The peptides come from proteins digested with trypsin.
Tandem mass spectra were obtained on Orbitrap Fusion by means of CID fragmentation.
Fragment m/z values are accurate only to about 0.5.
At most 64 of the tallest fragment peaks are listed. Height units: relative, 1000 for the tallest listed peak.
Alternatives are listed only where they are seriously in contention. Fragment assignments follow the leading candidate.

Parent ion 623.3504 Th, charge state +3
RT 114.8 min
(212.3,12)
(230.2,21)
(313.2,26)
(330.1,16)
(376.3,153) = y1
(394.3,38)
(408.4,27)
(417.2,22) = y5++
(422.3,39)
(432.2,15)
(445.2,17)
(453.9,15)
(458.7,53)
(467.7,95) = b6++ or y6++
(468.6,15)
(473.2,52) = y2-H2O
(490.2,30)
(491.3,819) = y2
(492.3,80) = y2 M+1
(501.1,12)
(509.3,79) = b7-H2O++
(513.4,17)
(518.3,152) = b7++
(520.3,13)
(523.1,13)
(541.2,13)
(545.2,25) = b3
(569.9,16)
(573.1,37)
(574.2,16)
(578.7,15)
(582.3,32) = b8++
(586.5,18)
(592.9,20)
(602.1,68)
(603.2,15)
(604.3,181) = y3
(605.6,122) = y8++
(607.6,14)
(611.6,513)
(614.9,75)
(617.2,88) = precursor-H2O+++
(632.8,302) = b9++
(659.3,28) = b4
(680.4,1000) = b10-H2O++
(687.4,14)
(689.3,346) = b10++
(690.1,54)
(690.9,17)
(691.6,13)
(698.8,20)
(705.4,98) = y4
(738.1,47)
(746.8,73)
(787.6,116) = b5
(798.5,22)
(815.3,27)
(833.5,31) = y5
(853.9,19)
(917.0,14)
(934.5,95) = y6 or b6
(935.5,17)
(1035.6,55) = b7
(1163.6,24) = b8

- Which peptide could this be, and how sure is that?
  #1 [+229.1629]-AMINQFTQTLDK[+229.1629], 99%

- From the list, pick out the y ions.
  y1, y2, y3, y4, y5 and y8.

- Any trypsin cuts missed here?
  The peptide contains none.

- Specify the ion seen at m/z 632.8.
  The ion at m/z 632.8 is b9++, corresponding to the first 9 residues (AMINQFTQT), charge 2+.